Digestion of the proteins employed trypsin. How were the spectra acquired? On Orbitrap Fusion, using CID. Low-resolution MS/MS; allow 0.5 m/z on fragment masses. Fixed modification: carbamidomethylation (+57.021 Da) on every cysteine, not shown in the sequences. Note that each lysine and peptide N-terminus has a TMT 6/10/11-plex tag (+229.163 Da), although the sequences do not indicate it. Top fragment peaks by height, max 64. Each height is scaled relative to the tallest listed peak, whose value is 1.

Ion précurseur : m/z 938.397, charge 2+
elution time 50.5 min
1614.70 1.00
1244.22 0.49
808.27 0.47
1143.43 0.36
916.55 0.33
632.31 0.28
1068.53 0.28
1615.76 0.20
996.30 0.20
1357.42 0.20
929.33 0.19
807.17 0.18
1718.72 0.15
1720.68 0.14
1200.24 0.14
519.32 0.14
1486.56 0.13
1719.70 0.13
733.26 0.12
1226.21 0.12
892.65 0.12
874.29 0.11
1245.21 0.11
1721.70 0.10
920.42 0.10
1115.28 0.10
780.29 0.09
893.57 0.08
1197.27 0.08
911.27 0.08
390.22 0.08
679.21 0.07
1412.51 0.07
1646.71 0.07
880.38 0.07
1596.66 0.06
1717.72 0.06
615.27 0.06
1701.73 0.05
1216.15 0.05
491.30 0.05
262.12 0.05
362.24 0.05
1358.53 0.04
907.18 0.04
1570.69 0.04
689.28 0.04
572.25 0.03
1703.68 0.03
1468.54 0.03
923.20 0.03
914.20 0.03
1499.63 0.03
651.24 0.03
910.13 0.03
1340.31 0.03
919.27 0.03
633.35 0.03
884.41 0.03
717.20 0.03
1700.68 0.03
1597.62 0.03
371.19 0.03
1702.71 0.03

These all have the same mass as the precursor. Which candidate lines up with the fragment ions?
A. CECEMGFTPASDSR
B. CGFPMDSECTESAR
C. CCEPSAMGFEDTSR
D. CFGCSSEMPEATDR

Final answer: A, CECEMGFTPASDSR. Matching the b and y ions to the spectrum gives 19 for A, 3 for B, 7 for C and 3 for D.

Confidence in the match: firm, 99%
Assigned peaks:
262.12  y2
632.31  y6
733.26  y7
880.38  y8
1068.53  y10
1357.42  y12
1486.56  y13
390.22  b1
519.32  b2
679.21  b3
808.27  b4
996.30  b6
1143.43  b7
1244.22  b8
1412.51  b10
1499.63  b11
1614.70  b12
1701.73  b13
615.27  y6-NH3
919.27  y9-H2O
920.42  y9-NH3
1468.54  y13-H2O
1596.66  b12-H2O
362.24  a1
491.30  a2
651.24  a3
780.29  a4
911.27  a5
929.33  p-H2O^2+
633.35  y6 iso1
1245.21  b8 iso1
1358.53  y12 iso1
1597.62  b12-H2O iso1
1615.76  b12 iso1
1702.71  b13 iso1